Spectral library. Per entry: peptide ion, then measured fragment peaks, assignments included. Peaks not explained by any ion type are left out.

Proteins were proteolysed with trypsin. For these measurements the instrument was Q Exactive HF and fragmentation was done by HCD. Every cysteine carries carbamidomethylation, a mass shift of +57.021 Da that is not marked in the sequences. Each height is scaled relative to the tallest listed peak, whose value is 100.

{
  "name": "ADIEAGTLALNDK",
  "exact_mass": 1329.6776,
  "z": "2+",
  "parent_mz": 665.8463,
  "msms": [[102.06,9,"imm E"],[129.10,21,"y(1)-18"],[130.09,7,"y(1)-17"],[147.11,19,"y(1)"],[157.13,6,"internal-LA-28"],[159.08,16,"a(2)"],[183.08,6,"internal-EA-18"],[185.13,11,"internal-LA"],[187.07,43,"b(2)"],[201.09,10,"internal-EA"],[201.12,33,"internal-DI-28"],[215.14,34,"internal-TL"],[228.13,5,"internal-LN"],[229.12,15,"internal-DI"],[243.13,48,"internal-IE"],[258.11,7,"internal-EAG"],[262.14,17,"y(2)"],[272.16,16,"a(3)"],[300.16,51,"b(3)"],[314.17,13,"internal-IEA"],[343.20,22,"internal-AGTL"],[358.16,6,"internal-DIE"],[359.15,10,"y(3)-17"],[376.18,49,"y(3)"],[401.20,12,"a(4)"],[412.25,5,"internal-LALN"],[429.20,23,"b(4)"],[472.24,12,"y(4)-17"],[489.27,42,"y(4)"],[500.23,9,"b(5)"],[543.28,9,"y(5)-17"],[560.30,41,"y(5)"],[673.39,19,"y(6)"],[774.43,20,"y(7)"],[831.46,90,"y(8)"],[884.47,8,"y(9)-18"],[902.49,100,"y(9)"],[1013.52,18,"y(10)-18"],[1031.54,65,"y(10)"]]
}
Probability correct: 99%

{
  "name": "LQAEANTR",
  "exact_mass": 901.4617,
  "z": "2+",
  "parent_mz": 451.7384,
  "msms": [[101.07,2,"imm Q"],[102.06,3,"imm E"],[112.09,2,"imm R-17"],[158.09,3,"y(1)-17"],[172.11,2,"internal-QA-28"],[173.09,2,"internal-AE-28"],[175.12,16,"y(1)"],[183.08,5,"internal-AE-18"],[200.10,2,"internal-QA"],[201.09,4,"internal-AE"],[214.16,3,"a(2)"],[216.10,2,"internal-NT"],[225.12,15,"b(2)-17"],[242.15,26,"b(2)"],[259.14,3,"y(2)-17"],[276.17,5,"y(2)"],[313.19,4,"b(3)"],[373.18,4,"y(3)-17"],[386.19,23,"y(7)-18(2+)"],[390.21,6,"y(3)"],[444.22,2,"y(4)-17"],[461.25,22,"y(4)"],[572.28,3,"y(5)-18"],[590.29,20,"y(5)"],[643.32,2,"y(6)-18"],[644.30,3,"y(6)-17"],[661.33,100,"y(6)"],[771.37,2,"y(7)-18"],[772.36,20,"y(7)-17"],[789.39,9,"y(7)"]]
}
Probability correct: 99%

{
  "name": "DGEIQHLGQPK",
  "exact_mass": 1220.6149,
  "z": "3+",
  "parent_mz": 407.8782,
  "msms": [[101.07,16,"imm Q"],[102.06,55,"imm E"],[110.07,71,"imm H"],[129.10,39,"y(1)-18"],[130.09,12,"y(1)-17"],[145.06,33,"a(2)"],[147.11,22,"y(1)"],[155.04,13,"b(2)-18"],[173.06,26,"b(2)"],[226.15,21,"y(2)-18"],[244.17,100,"y(2)"],[302.10,9,"b(3)"],[340.20,34,"y(6)(2+)"],[379.21,10,"internal-IQH"],[395.72,57,"y(7)-17(2+)"],[404.23,18,"y(7)(2+)"],[429.25,40,"y(4)"],[436.23,17,"internal-QHLG"],[460.77,19,"y(8)(2+)"],[542.33,37,"y(5)"],[679.39,40,"y(6)"],[790.42,9,"y(7)-17"]]
}
Probability correct: 99%